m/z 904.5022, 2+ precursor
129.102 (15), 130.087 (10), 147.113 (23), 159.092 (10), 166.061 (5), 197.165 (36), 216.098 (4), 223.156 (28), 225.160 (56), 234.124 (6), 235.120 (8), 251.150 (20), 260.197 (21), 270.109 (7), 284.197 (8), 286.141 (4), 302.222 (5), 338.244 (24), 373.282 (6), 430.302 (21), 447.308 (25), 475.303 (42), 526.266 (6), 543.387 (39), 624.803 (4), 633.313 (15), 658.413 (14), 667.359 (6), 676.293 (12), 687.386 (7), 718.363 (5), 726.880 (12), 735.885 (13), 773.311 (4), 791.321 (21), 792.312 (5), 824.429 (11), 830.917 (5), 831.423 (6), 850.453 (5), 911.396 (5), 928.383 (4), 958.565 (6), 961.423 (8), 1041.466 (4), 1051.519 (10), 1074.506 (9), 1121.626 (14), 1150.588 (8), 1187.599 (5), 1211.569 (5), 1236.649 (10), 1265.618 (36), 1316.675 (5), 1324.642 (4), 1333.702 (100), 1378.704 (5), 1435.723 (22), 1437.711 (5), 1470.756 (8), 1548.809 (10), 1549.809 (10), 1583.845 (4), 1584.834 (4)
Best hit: [Delta:H(2)C(2)]-VVLHPDYSNVDIGLIK
Confidence: favoured, 70%
Alternatives: something else (outside chance, 30%)
Measured neutral mass: 1806.990 Da
Marked peaks:
- 1333.702: y12
- 225.160: b2
- 475.303: b4
- 543.387: y5
- 197.165: a2
- 1265.618: b11
- 223.156: internal-LH-CO
- 447.308: a4
- 338.244: b3
- 147.113: y1
- 1435.723: b13
- 430.302: y4
- 260.197: y2
- 251.150: internal-LH
- 633.313: b11²⁺
- 129.102: y1-H2O
- 658.413: y6
- 1121.626: y10
- 735.885: y13²⁺
- 726.880: y13-H2O²⁺
- 676.293: internal-PDYSNV
- 1549.809: b14 iso1
- 1051.519: b9
- 1548.809: b14
- 130.087: y1-NH3
- 1236.649: y11
- 1150.588: b10
- 284.197: internal-IGL
- 1470.756: y13
- 235.120: internal-HP
- 687.386: b6
- 667.359: y12²⁺
- 958.565: y9
- 526.266: b9²⁺
- 373.282: y3
- 850.453: b7
- 1378.704: b12
- 718.363: b13²⁺
- 1316.675: y12-NH3
- 286.141: internal-DIG
- 1583.845: y14
- 624.803: b11-NH3²⁺

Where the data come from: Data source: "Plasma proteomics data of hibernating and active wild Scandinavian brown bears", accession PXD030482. The biological source of the sample is Ursus arctos arctos. Sample conditions: material: blood plasma (EDTA); extract: 50K MWCO filter permeate. Protease: trypsin. Fragmentation by HCD; spectra measured on Q Exactive HF.